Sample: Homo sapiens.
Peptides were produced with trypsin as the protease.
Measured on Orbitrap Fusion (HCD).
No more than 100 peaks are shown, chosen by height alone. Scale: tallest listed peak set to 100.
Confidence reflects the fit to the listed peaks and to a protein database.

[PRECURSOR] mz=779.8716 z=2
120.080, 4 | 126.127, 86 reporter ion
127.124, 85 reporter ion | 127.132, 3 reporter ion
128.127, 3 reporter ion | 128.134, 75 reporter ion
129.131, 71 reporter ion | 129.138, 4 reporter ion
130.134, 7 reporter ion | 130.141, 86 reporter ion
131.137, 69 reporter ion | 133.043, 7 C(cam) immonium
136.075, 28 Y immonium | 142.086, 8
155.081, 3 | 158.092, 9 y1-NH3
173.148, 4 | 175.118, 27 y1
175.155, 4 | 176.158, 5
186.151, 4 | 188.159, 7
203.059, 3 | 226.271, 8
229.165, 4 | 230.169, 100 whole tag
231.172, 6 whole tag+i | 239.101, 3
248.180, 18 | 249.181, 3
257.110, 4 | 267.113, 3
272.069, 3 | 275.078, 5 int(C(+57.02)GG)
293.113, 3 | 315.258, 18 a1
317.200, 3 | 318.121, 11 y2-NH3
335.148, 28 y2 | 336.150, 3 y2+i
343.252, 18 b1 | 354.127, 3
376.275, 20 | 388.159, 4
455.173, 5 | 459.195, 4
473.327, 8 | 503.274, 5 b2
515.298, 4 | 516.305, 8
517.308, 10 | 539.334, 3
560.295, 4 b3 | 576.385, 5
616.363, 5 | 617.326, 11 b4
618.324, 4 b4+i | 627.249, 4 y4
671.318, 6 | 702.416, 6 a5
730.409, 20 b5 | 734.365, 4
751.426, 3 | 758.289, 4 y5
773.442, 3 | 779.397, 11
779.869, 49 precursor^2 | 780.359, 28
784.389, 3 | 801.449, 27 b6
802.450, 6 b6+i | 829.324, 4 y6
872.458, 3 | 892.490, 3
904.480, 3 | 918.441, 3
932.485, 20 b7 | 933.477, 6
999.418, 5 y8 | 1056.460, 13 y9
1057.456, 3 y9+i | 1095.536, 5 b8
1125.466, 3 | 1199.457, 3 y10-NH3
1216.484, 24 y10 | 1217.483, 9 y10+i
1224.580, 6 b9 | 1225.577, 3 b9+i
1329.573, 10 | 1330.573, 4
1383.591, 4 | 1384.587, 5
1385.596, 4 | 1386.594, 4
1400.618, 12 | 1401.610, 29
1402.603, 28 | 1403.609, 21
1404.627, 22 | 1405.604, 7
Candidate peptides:
- (+229.16)-IC(+57.02)GGLAMYEC(+57.02)R | secure
PTMs: a TMT 6/10/11-plex tag on the N-terminus, carbamidomethylation on C2 and carbamidomethylation on C10
Chemical formula: C62[13C]4H108N17[15N]O19S3
Calculated mass: 1557.7305 Da
Share of listed intensity explained: 71%
Cleavages seen: 10 of 10
From protein: Ubiquitin carboxyl-terminal hydrolase CYLD (CYLD, Q9NQC7)
Residues: 790-800
Organism: Homo sapiens
Order not shown by the fragments: none